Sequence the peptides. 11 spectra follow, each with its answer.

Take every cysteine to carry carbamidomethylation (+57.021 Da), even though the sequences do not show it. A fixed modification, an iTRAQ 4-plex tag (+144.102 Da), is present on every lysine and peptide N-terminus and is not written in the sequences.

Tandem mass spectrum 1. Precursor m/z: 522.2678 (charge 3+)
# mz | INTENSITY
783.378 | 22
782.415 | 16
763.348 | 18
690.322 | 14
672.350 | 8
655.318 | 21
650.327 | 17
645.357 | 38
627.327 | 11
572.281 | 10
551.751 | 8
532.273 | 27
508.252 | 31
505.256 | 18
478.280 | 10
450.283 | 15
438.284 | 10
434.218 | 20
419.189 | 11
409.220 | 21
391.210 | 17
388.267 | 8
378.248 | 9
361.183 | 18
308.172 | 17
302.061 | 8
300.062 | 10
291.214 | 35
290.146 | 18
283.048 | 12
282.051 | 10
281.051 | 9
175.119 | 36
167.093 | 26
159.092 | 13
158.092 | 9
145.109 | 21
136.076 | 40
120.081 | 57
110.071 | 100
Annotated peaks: y1 at 175.119, y2 at 290.146, y3 at 419.189, y4 at 532.273, y5 at 645.357, y6 at 782.415, b2 at 361.183, b3 at 508.252, b4 at 655.318, b5 at 783.378, y1-NH3 at 158.092, a4 at 627.327, imm(H) at 110.071, imm(F) at 120.081, tag ion at 145.109
Call: TDFFQHLLEDR
Confidence: very high, 99%
Alternative assignments: none in contention

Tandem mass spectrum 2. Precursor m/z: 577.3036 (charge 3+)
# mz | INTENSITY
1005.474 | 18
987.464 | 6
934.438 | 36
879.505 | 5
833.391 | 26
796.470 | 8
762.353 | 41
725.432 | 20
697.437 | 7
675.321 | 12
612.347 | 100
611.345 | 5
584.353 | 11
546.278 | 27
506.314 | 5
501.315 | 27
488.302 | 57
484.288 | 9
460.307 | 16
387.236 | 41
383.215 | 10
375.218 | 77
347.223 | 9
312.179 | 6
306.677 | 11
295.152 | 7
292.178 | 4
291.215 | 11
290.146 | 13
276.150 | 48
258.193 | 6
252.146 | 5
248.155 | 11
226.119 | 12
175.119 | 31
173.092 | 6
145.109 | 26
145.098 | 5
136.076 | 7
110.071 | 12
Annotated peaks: y1 at 175.119, y2 at 312.179, y3 at 383.215, y4 at 546.278, y5 at 675.321, y6 at 762.353, y7 at 833.391, y8 at 934.438, y9 at 1005.474, b1 at 258.193, b2 at 387.236, b3 at 484.288, b4 at 612.347, b5 at 725.432, b6 at 796.470, y2-NH3 at 295.152, y9-H2O at 987.464, b7-H2O at 879.505, a4 at 584.353, a5 at 697.437, int(AT-CO) at 145.098, int(AT) at 173.092, int(PQ) at 226.119, imm(H) at 110.071, imm(Y) at 136.076, tag ion at 145.109
Call: LEPQIATASEYAHR
Confidence: very high, 99%
Alternative assignments: none in contention

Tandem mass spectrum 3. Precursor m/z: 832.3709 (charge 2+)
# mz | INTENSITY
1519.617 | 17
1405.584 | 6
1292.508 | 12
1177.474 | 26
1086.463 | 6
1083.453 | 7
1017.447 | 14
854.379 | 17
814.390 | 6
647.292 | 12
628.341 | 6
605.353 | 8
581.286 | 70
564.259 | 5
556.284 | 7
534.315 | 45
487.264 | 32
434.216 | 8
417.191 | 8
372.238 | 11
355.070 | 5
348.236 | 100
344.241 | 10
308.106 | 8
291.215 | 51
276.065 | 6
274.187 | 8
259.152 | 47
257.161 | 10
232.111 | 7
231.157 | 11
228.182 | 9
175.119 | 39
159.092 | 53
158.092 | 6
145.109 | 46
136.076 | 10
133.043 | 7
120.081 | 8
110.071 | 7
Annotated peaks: y1 at 175.119, y2 at 274.187, y3 at 434.216, y4 at 581.286, y7 at 854.379, y8 at 1017.447, y9 at 1177.474, y10 at 1292.508, y11 at 1405.584, b1 at 259.152, b2 at 372.238, b3 at 487.264, b4 at 647.292, b8 at 1083.453, y1-NH3 at 158.092, y2-NH3 at 257.161, y3-NH3 at 417.191, y4-NH3 at 564.259, a1 at 231.157, a2 at 344.241, int(DC) at 276.065, int(FC) at 308.106, imm(F) at 120.081, imm(C(cam)) at 133.043, imm(Y) at 136.076, tag ion at 145.109
Call: NIDCYGTDFCVR
Confidence: very high, 99%
Alternative assignments: none in contention

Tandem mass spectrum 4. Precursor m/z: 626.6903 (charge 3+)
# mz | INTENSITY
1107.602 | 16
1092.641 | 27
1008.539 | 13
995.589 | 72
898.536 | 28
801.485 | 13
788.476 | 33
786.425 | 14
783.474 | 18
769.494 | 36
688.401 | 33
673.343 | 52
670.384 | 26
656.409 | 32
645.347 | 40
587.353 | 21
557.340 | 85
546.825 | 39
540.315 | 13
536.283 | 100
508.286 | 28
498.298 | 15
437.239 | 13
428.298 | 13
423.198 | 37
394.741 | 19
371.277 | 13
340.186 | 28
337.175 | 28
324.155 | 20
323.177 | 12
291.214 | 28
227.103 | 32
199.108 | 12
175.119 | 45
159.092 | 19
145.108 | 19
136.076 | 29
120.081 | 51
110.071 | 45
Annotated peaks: y1 at 175.119, y5 at 557.340, y6 at 656.409, y7 at 769.494, y8 at 898.536, y9 at 995.589, y9^2+ at 498.298, y10 at 1092.641, y10^2+ at 546.825, b2 at 423.198, b3 at 536.283, b4 at 673.343, b4^2+ at 337.175, b5 at 786.425, y5-NH3 at 540.315, a3 at 508.286, a4 at 645.347, int(PE-CO) at 199.108, int(PE) at 227.103, int(PPE) at 324.155, int(PEI) at 340.186, int(LPPE) at 437.239, imm(H) at 110.071, imm(Y) at 136.076, tag ion at 145.108
Call: DYLHLPPEIVPATLR
Confidence: very high, 99%
Alternative assignments: none in contention

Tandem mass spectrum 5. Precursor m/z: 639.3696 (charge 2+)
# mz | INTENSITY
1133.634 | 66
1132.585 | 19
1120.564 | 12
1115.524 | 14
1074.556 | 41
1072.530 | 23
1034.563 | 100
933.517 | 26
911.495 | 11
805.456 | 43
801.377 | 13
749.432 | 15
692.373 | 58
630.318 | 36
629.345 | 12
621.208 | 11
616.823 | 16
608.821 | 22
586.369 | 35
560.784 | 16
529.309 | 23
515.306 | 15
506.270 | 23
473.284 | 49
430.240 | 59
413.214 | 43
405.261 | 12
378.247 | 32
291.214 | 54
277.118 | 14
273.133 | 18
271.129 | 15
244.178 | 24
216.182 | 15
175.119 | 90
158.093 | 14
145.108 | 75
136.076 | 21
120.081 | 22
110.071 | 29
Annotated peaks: y1 at 175.119, y4 at 430.240, y5 at 529.309, y6 at 692.373, y7 at 805.456, y8 at 933.517, y9 at 1034.563, b1 at 244.178, b3 at 473.284, b4 at 586.369, b5 at 749.432, y1-NH3 at 158.093, y4-NH3 at 413.214, a1 at 216.182, imm(Y) at 136.076, tag ion at 145.108
Call: VTQLYVPASR
Confidence: very high, 99%
Alternative assignments: none in contention

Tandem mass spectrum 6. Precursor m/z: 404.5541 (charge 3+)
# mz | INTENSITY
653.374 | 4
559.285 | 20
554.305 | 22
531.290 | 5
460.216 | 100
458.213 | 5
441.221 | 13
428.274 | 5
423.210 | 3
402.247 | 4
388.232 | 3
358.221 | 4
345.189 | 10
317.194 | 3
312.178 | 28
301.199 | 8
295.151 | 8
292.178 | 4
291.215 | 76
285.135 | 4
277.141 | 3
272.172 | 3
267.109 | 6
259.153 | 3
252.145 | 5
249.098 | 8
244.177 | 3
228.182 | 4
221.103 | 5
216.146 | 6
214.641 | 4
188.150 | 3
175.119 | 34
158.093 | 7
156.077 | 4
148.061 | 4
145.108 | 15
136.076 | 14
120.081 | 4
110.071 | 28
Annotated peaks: y1 at 175.119, y2 at 312.178, y3 at 441.221, y4 at 554.305, y5 at 653.374, b1 at 216.146, b2 at 345.189, b3 at 460.216, b4 at 559.285, y1-NH3 at 158.093, y2-NH3 at 295.151, y3-H2O at 423.210, a1 at 188.150, a2 at 317.194, a4 at 531.290, int(EH-H2O) at 249.098, int(EH) at 267.109, imm(H) at 110.071, tag ion at 145.108
Call: AEDVVLEHR
Confidence: very high, 99%
Alternative assignments: none in contention

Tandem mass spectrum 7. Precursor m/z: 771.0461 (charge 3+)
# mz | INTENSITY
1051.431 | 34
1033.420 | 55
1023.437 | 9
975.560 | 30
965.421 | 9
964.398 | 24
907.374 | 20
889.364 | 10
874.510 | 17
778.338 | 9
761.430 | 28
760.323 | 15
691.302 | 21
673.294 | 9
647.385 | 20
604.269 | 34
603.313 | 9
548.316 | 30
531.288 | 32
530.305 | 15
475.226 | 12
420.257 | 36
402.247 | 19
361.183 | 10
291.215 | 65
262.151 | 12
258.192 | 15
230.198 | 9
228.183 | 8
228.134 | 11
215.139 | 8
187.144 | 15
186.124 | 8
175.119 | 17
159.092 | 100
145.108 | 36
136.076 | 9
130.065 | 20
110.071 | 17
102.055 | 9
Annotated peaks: y1 at 291.215, y2 at 420.257, y3 at 548.316, y4 at 647.385, y5 at 761.430, y6 at 874.510, y7 at 975.560, b2 at 361.183, b3 at 475.226, b4 at 604.269, b5 at 691.302, b6 at 778.338, b7 at 907.374, b8 at 964.398, b9 at 1051.431, y2-H2O at 402.247, y3-H2O at 530.305, y3-NH3 at 531.288, b5-H2O at 673.294, b6-H2O at 760.323, b7-H2O at 889.364, b9-H2O at 1033.420, a9 at 1023.437, int(TL-CO) at 187.144, int(TL) at 215.139, int(LN) at 228.134, imm(E) at 102.055, imm(W) at 159.092, tag ion at 145.108
Call: TDNESSEGSWVTLNVQEK
Confidence: very high, 99%
Alternative assignments: none in contention

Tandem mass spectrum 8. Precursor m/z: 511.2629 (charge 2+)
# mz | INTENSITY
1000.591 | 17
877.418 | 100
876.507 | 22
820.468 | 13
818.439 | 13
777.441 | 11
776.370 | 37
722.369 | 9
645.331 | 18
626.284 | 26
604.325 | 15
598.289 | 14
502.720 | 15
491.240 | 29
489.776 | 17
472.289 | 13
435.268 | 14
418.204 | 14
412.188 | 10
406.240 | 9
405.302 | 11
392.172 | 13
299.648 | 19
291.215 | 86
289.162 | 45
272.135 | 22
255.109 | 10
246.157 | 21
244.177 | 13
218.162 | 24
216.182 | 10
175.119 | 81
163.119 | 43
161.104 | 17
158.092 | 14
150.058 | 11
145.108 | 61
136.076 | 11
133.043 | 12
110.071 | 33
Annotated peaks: y1 at 175.119, y2 at 289.162, y3 at 418.204, y5 at 645.331, y6 at 776.370, b1 at 246.157, b3 at 491.240, b4 at 604.325, y1-NH3 at 158.092, y2-NH3 at 272.135, a1 at 218.162, tag ion at 145.108
Call: TMNLENR
Confidence: very high, 99%
Alternative assignments: none in contention

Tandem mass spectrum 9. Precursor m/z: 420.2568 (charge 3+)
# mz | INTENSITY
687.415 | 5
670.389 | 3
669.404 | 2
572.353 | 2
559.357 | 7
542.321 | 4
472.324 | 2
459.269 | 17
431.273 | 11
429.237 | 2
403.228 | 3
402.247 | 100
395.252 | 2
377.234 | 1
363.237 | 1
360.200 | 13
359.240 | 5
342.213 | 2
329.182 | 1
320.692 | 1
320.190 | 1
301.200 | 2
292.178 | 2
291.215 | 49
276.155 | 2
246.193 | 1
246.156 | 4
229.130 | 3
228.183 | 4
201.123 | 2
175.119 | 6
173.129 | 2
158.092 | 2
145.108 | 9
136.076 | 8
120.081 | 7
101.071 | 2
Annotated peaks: y1 at 175.119, y3 at 359.240, y4 at 472.324, y5 at 559.357, y6 at 687.415, b1 at 246.156, b2 at 360.200, b3 at 459.269, b4 at 572.353, y1-NH3 at 158.092, y2-NH3 at 229.130, y3-NH3 at 342.213, y6-H2O at 669.404, y6-NH3 at 670.389, a3 at 431.273, int(IQS) at 329.182, imm(Q) at 101.071, tag ion at 145.108
Call: TNVIQSLLAR
Confidence: very high, 99%
Alternative assignments: none in contention

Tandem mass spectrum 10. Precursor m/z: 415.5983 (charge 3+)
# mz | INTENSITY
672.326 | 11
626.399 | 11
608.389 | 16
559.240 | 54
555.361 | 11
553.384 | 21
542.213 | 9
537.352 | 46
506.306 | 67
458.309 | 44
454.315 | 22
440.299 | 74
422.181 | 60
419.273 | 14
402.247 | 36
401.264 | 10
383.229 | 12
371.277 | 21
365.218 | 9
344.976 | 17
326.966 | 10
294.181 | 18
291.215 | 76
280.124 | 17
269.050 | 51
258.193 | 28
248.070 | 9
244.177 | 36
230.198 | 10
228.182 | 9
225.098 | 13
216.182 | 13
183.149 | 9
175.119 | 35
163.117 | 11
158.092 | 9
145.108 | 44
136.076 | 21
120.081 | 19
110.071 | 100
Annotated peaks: y1 at 291.215, y2 at 419.273, y3 at 506.306, b1 at 244.177, b3 at 454.315, b4 at 555.361, b5 at 626.399, y2-H2O at 401.264, y2-NH3 at 402.247, b4-H2O at 537.352, b5-H2O at 608.389, a1 at 216.182, int(PLTA) at 383.229, tag ion at 145.108
Call: VPLTALSQK
Confidence: very high, 99%
Alternative assignments: none in contention

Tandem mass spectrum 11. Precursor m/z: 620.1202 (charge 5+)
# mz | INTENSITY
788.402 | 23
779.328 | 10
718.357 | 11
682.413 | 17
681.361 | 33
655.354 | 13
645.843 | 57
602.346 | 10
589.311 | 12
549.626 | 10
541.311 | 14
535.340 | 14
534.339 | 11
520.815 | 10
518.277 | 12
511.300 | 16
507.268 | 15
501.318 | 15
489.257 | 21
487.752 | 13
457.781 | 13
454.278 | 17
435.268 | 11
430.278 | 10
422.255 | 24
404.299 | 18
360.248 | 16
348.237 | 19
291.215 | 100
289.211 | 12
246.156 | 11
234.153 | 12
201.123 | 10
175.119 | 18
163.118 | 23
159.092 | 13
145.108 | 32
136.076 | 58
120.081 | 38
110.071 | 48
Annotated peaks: y1 at 291.215, y2 at 454.278, y3 at 541.311, y4 at 655.354, b6^2+ at 457.781, b10^2+ at 645.843, b11^2+ at 681.361, b13-H2O^2+ at 788.402, imm(Y) at 136.076, tag ion at 145.108
Call: GKPTLESSSDAMTVVLSTDYANSYK
Confidence: high, 90%
Alternative assignments: none in contention

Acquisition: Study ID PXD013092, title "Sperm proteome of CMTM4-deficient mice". The sample is from Mus musculus. Proteolysis was carried out with trypsin. Spectra were acquired on Q Exactive.